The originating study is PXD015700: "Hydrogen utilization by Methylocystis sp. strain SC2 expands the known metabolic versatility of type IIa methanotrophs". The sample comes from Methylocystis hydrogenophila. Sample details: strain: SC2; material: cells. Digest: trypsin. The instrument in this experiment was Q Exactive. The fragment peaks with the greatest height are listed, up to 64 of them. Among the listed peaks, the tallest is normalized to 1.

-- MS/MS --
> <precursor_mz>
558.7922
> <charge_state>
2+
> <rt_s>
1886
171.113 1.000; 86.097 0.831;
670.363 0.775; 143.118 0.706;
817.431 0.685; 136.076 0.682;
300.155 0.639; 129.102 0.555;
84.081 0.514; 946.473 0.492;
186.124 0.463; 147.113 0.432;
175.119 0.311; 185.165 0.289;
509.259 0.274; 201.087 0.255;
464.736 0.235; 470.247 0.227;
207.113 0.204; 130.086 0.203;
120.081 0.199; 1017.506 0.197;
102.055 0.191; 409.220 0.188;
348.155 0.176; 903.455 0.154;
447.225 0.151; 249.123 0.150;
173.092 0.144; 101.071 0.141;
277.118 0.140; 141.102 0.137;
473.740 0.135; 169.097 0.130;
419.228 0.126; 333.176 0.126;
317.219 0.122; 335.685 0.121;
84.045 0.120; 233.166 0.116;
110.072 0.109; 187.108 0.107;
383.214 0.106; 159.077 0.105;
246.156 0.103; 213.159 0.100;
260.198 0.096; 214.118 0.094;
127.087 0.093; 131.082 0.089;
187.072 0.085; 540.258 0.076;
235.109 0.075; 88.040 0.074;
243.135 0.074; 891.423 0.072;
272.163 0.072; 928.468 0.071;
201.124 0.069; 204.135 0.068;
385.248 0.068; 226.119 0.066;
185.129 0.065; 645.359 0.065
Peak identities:
m/z 175.119: y(1) +R
m/z 246.156: y(2) +A
m/z 383.214: y(3) +H
m/z 470.247: y(4) +S
m/z 670.363: y(6) +IS
m/z 335.685: y(6)++
m/z 817.431: y(7) +F
m/z 409.220: y(7)++
m/z 946.473: y(8) +E
m/z 473.740: y(8)++
m/z 1017.506: y(9) +A
m/z 509.259: y(9)++
m/z 171.113: b(2) +VA
m/z 300.155: b(3) +E
m/z 447.225: b(4) +F
m/z 928.468: y(8)-H2O
m/z 464.736: y(8)-H2O++
m/z 143.118: a(2)
m/z 272.163: a(3)
m/z 419.228: a(4)
m/z 173.092: int AE-CO
m/z 201.087: int AE
m/z 201.124: int IS
m/z 249.123: int EF-CO
m/z 277.118: int EF
m/z 348.155: int AEF
m/z 84.045: imm(E-H2O)
m/z 86.097: imm(L/I)
m/z 102.055: imm(E)
m/z 110.072: imm(H)
m/z 120.081: imm(F)
Possible identities:
* VAEFISSHAR (confident, 99%)
Molecular formula: C49H77N15O15
Calculated monoisotopic mass: 1115.5724 Da
Mass error: -2.2 ppm
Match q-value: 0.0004